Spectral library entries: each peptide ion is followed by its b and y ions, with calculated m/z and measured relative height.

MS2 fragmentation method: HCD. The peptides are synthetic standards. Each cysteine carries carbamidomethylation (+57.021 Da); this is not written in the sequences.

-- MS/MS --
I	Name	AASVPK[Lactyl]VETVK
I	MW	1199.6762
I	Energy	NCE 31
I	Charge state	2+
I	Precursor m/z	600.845
143.081 | 24 "b2"
147.113 | 15 "y1"
230.114 | 22 "b3"
246.181 | 1 "y2"
329.182 | 5 "b4"
347.229 | 3 "y3"
426.235 | 1 "b5"
436.758 | 64 "y7++"
476.271 | 10 "y4"
478.258 | 1 "b9++"
486.292 | 3 "y8++"
575.340 | 5 "y5"
775.456 | 3 "y6"
872.509 | 100 "y7"
971.577 | 8 "y8"
1058.609 | 7 "y9"
1129.646 | 3 "y10"

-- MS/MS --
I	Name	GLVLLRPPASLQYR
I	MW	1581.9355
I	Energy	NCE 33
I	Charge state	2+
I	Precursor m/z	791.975
171.113 | 11 "b2"
175.119 | 31 "y1"
270.181 | 36 "b3"
338.182 | 3 "y2"
383.265 | 15 "b4"
417.727 | 2 "y7++"
466.253 | 11 "y8++"
496.349 | 4 "b5"
652.450 | 37 "b6"
657.388 | 3 "y11++"
917.593 | 2 "b9"
931.500 | 100 "y8"
1004.625 | 8 "b10"
1117.709 | 10 "b11"
1245.768 | 12 "b12"
1408.831 | 6 "b13"

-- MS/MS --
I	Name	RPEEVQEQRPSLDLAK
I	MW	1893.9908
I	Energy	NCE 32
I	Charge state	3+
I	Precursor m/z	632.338
147.113 | 59 "y1"
166.121 | 1 "y3++"
218.150 | 22 "y2"
254.161 | 5 "b2"
256.627 | 1 "b4++"
306.161 | 1 "b5++"
331.234 | 22 "y3"
370.190 | 1 "b6++"
383.204 | 8 "b3"
512.246 | 4 "b4"
514.298 | 16 "y9++"
559.345 | 1 "y5"
576.791 | 6 "b9++"
578.820 | 2 "y10++"
611.315 | 5 "b5"
646.377 | 1 "y6"
668.834 | 1 "b11++"
725.376 | 2 "b12++"
739.373 | 4 "b6"
743.430 | 7 "y7"
756.904 | 2 "y13++"
782.889 | 100 "b13++"
839.431 | 24 "b14++"
868.416 | 12 "b7"
869.952 | 1 "y15++"
874.950 | 39 "b15++"
996.474 | 1 "b8"
1284.691 | 1 "y11"

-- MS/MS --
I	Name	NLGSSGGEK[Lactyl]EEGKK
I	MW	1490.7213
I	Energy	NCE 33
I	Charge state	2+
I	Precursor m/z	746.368
147.113 | 6 "y1"
228.134 | 9 "b2"
285.156 | 1 "b3"
372.188 | 2 "b4"
459.220 | 16 "b5"
573.263 | 2 "b7"
919.473 | 54 "y7"
1033.516 | 100 "y9"
1264.602 | 2 "y12"

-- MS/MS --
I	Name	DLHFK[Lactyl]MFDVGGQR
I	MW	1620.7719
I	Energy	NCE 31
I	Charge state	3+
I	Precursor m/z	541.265
175.119 | 67 "y1"
229.118 | 7 "b2"
258.648 | 2 "y5++"
357.184 | 19 "b5++"
360.199 | 11 "y3"
366.177 | 9 "b3"
417.220 | 100 "y4"
422.705 | 3 "b6++"
496.239 | 2 "b7++"
513.246 | 6 "b4"
516.289 | 24 "y5"
553.752 | 1 "b8++"
631.316 | 19 "y6"
713.362 | 18 "b5"
778.384 | 6 "y7"
844.402 | 10 "b6"
991.471 | 3 "b7"
1106.498 | 4 "b8"

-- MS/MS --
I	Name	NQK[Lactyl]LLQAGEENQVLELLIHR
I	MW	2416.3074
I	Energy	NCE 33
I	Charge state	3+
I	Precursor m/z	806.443
175.119 | 33 "y1"
243.109 | 32 "b2"
312.178 | 37 "y2"
399.229 | 4 "b6++"
425.262 | 27 "y3"
443.225 | 74 "b3"
447.282 | 4 "y7++"
496.816 | 2 "y8++"
538.346 | 31 "y4"
556.309 | 28 "b4"
592.301 | 2 "b10++"
617.867 | 2 "y10++"
651.430 | 34 "y5"
669.393 | 14 "b5"
713.352 | 4 "b12++"
775.420 | 10 "y13++"
780.473 | 48 "y6"
797.452 | 5 "b6"
810.939 | 14 "y14++"
868.489 | 5 "b7"
874.968 | 6 "y15++"
893.557 | 100 "y7"
931.510 | 15 "y16++"
940.492 | 2 "b16++"
988.052 | 6 "y17++"
992.625 | 45 "y8"
1054.553 | 2 "b9"
1088.110 | 6 "y18++"
1120.684 | 17 "y9"
1183.595 | 5 "b10"
1234.727 | 21 "y10"
1363.769 | 16 "y11"
1492.812 | 5 "y12"
1549.833 | 17 "y13"
1620.870 | 19 "y14"
1748.929 | 3 "y15"